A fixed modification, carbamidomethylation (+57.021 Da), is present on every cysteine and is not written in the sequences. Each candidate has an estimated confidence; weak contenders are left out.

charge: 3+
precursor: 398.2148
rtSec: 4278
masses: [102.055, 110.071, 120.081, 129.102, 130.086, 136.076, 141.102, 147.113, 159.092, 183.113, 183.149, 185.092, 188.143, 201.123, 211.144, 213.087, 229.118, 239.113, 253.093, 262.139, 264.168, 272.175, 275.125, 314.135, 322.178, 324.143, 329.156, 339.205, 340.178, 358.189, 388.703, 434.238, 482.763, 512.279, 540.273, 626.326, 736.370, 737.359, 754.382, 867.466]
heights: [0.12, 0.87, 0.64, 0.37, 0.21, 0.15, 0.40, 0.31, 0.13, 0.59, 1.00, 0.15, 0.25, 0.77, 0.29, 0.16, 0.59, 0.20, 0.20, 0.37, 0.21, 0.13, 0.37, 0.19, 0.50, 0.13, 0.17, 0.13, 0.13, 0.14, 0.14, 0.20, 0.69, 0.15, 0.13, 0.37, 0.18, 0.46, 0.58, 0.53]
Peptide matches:
1) IDPLQNLHDK	99%
Calculated monoisotopic mass: 1191.6248 Da
Intensity explained: 69%
Bonds covered: 8 of 9
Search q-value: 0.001
Protein match: Endophilin-A1 (SH3GL2, Q99962)
Position in protein: 140-149
Specificity: one end was not made by the enzyme
Assignments: 110.071 immonium H, 129.102 y1-H2O, 130.086 y1-NH3, 147.113 y1, 183.149 int. PL-CO, 185.092 int. DP-CO, 201.123 a2, 211.144 int. PL, 213.087 int. DP, 229.118 b2, 253.093 int. HD, 262.139 y2, 322.178 y8^3, 339.205 int. PLQ, 434.238 y7^2, 482.763 y8^2, 512.279 y4, 540.273 y9^2, 626.326 y5, 736.370 y6-H2O, 737.359 y6-NH3, 754.382 y6, 867.466 y7

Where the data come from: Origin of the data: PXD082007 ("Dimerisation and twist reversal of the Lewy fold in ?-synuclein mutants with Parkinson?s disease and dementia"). The sample analysed here came from Homo sapiens. Sample details: material: brain; extract: sarkosyl-insoluble fraction; method: label-free LC-MS/MS, Q Exactive Plus. enzyme=trypsin. MS2 fragmentation method: HCD.